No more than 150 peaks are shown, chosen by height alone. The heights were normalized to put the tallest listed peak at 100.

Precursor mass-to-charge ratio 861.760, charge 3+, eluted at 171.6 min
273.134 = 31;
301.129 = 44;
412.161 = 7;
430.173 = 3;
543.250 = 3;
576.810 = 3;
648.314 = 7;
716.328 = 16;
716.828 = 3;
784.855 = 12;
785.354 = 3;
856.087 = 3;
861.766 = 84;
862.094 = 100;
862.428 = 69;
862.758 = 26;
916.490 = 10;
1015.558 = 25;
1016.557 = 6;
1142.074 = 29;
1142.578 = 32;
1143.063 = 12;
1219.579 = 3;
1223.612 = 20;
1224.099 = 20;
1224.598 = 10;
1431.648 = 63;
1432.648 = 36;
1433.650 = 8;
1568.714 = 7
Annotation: 648.314 y6, 1219.579 y11, 1431.648 y13, 716.328 y13++, 1568.714 y14, 784.855 y14++, 1142.074 y20++, 1223.612 y21++, 301.129 b2, 430.173 b3, 543.250 b4, 916.490 b7, 1015.558 b8, 576.810 b9++, 412.161 b3-H2O, 273.134 a2, 856.087 parent-NH3+++, 716.828 y13++ iso1, 785.354 y14++ iso1, 1016.557 b8 iso1, 1142.578 y20++ iso1, 1432.648 y13 iso1, 1433.650 y13 iso2
Peptide candidates: {"HYEIIFLVHPDQSEQVGGMVER": 0.90}
Monoisotopic mass: 2582.2588 Da | Explained intensity: 54% | Protein: Small ribosomal subunit protein bS6 (rpsF, Q88DE8) | Taxon: Pseudomonas putida | Order taken from the database: I5-L7, P10-D11, Q12-V16, G17-R22

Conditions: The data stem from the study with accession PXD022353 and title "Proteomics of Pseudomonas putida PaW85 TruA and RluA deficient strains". Taxonomy: Pseudomonas putida KT2440. The sample: strain: PaW85 (KT2440 isogenic); material: whole cells; genotype: truA deletion; medium: M9 glucose + casamino acids; time: mid-log phase. Protein digestion was performed with trypsin. Analysis was carried out on LTQ Orbitrap XL.